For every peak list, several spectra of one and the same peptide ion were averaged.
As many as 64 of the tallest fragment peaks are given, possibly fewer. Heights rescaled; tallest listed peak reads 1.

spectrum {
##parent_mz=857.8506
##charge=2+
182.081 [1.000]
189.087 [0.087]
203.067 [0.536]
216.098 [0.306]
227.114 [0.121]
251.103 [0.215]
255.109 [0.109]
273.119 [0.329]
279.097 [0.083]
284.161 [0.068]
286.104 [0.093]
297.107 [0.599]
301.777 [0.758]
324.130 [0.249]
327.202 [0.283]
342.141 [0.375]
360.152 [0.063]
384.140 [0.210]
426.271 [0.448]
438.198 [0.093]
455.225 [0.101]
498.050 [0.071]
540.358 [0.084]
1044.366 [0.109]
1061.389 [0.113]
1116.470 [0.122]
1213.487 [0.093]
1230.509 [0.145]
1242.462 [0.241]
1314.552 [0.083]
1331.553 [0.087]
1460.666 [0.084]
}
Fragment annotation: {"y_1 +Y": 182.08, "y_2 +D": 297.11, "y_3 +S": 384.14, "y_10": 1242.46, "b_3 +GNT": 273.12, "b_4 +S": 360.15, "b_10": 1116.47, "b_11 +N": 1230.51, "b_12 +T": 1331.55, "y_2-H2O": 279.10, "y_9-H2O": 1061.39, "b_3-H2O": 255.11, "b_4-H2O": 342.14, "b_5-H2O": 455.23, "b_11-NH3": 1213.49, "int TS": 189.09, "int SD": 203.07, "int NT": 216.10}
Match: GNTSLYDHNNNTSDY (0.99)
Chemical formula: C70H99N21O30; Share of listed intensity explained: 62%

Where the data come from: The sample material stems from Escherichia coli. How were the ions fragmented? By HCD.